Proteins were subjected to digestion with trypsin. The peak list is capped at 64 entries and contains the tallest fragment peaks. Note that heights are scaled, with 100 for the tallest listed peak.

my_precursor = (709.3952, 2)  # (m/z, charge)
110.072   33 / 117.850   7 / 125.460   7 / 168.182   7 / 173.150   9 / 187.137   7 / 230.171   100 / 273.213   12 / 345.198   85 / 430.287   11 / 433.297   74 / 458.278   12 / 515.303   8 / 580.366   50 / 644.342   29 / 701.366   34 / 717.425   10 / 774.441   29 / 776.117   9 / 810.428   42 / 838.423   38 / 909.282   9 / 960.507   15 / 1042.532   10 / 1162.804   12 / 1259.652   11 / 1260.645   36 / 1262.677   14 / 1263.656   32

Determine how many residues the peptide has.
Peptide length = 9 residues.

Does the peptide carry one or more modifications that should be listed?
Yes. To be listed: a TMT 6/10/11-plex tag on the N-terminus and a TMT 6/10/11-plex tag on K9.

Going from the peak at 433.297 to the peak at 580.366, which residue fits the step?
They sit 147.069 apart, and that matches phenylalanine (F) (residue mass 147.068).

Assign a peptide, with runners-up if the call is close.
[+229.1629]-DLGEGHFGK[+229.1629] - high

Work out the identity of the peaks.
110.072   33 imm. H / 117.850   7 ? / 125.460   7 ? / 168.182   7 ? / 173.150   9 ? / 187.137   7 ? / 230.171   100 intact tag / 273.213   12 ? / 345.198   85 b1 / 430.287   11 a2 / 433.297   74 y2 / 458.278   12 b2 / 515.303   8 b3 / 580.366   50 y3 / 644.342   29 b4 / 701.366   34 b5 / 717.425   10 y4 / 774.441   29 y5 / 776.117   9 ? / 810.428   42 a6 / 838.423   38 b6 / 909.282   9 ? / 960.507   15 y7 / 1042.532   10 ? / 1162.804   12 ? / 1259.652   11 ? / 1260.645   36 ? / 1262.677   14 ? / 1263.656   32 ?